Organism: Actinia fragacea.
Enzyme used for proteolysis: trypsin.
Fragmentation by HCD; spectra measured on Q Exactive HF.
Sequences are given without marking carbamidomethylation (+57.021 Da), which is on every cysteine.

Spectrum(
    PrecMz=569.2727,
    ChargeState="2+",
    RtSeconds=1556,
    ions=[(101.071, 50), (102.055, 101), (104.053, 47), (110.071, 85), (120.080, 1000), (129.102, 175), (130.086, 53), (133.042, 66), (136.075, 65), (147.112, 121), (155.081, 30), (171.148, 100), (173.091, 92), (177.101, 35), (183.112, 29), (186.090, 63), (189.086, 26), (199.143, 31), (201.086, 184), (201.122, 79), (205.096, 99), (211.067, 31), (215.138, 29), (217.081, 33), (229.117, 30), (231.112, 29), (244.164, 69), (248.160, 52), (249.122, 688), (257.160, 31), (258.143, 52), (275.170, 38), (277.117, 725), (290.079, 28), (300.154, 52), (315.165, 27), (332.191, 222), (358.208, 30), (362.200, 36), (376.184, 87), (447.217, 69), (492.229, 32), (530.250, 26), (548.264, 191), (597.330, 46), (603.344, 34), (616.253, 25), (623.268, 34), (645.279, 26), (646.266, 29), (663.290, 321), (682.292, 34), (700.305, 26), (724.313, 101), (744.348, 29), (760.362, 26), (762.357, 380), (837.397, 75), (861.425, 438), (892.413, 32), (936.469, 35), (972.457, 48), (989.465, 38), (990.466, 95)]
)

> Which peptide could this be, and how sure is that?
* FEVVDTDGQK: 0.99

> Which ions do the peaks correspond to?
- 101.071: immonium Q
- 102.055: immonium E
- 120.080: immonium F
- 129.102: y1-H2O
- 130.086: y1-NH3
- 147.112: y1
- 171.148: internal-VV-CO
- 189.086: internal-DT-CO
- 199.143: internal-VV
- 201.122: internal-EV-CO
- 217.081: internal-DT
- 229.117: internal-EV
- 249.122: a2
- 257.160: y2-H2O
- 258.143: y2-NH3
- 275.170: y2
- 277.117: b2
- 315.165: y3-NH3
- 332.191: y3
- 376.184: b3
- 447.217: y4
- 530.250: y5-H2O
- 548.264: y5
- 645.279: y6-H2O
- 646.266: y6-NH3
- 663.290: y6
- 744.348: y7-H2O
- 762.357: y7
- 861.425: y8
- 972.457: y9-H2O
- 990.466: y9

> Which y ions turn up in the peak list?
y1, y2, y3, y4, y5, y6, y7, y8 and y9.

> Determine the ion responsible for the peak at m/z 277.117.
You are looking at b2 at m/z 277.117, which corresponds to the first 2 residues (FE), charge 1+.

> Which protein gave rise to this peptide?
coproporphyrinogen oxidase (LOC116291989, A0A6P8HGW6, Actinia tenebrosa), residues 181 to 190.

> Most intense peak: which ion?
That's immonium F at m/z 120.080, in other words the immonium ion of phenylalanine.